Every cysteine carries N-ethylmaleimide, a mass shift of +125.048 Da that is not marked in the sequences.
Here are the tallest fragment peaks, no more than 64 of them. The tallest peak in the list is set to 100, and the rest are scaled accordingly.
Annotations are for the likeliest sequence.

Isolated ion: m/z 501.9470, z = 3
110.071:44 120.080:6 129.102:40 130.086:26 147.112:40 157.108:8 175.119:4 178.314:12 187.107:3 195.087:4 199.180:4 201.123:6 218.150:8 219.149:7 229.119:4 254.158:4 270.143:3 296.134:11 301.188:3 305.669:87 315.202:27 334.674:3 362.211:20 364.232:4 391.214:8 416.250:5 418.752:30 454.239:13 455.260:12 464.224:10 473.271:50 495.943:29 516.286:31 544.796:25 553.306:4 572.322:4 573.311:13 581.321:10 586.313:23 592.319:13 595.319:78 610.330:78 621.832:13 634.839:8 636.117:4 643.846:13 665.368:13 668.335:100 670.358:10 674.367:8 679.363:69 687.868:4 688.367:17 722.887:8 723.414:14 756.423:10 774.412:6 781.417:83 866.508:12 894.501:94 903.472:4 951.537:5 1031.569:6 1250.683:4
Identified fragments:
147.11  y(1) +K
218.15  y(2) +A
315.20  y(3) +P
416.25  y(4) +T
473.27  y(5) +G
610.33  y(6) +H
305.67  y(6)(2+)
723.41  y(7) +L
362.21  y(7)(2+)
418.75  y(8)(2+) +L
1250.68  y(12)
674.37  y(13)(2+) +P
254.16  b(2) +RP
454.24  b(4) +AE
553.31  b(5) +V
668.34  b(6) +D
334.67  b(6)(2+)
781.42  b(7) +L
391.21  b(7)(2+)
894.50  b(8) +L
1031.57  b(9) +H
516.29  b(9)(2+)
544.80  b(10)(2+) +G
595.32  b(11)(2+) +T
643.85  b(12)(2+) +P
679.36  b(13)(2+) +A
129.10  y(1)-18
130.09  y(1)-17
201.12  y(2)-17
455.26  y(5)-18
592.32  y(6)-18
581.32  y(11)-18(2+)
665.37  y(13)-18(2+)
586.31  b(11)-18(2+)
634.84  b(12)-18(2+)
670.36  b(13)-18(2+)
866.51  a(8)
495.94  p-18(3+)
195.09  internal HG
229.12  internal EV
270.14  internal TPA
296.13  internal HGT
364.23  internal LLH
110.07  immonium H
Top hit: RPAEVDLLHGTPAK - near certain, 99%
Monoisotopic mass: 1502.8205 Da; Precursor mass error: -0.9 ppm; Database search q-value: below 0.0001; Precursor neutral mass: 1502.819 Da

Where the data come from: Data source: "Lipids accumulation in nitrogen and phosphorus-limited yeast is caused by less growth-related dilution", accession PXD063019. The study's record names Yarrowia lipolytica and Rhodotorula toruloides. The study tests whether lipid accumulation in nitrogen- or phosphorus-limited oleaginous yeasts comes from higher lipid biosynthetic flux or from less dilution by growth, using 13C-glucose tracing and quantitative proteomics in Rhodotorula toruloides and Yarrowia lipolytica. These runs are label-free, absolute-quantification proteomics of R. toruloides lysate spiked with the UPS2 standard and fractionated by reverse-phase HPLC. The sample: strain: IFO0880; material: cells; method: label-free data-dependent acquisition, Orbitrap Fusion Lumos. Proteins were cut into peptides with trypsin. Dissociation method: HCD.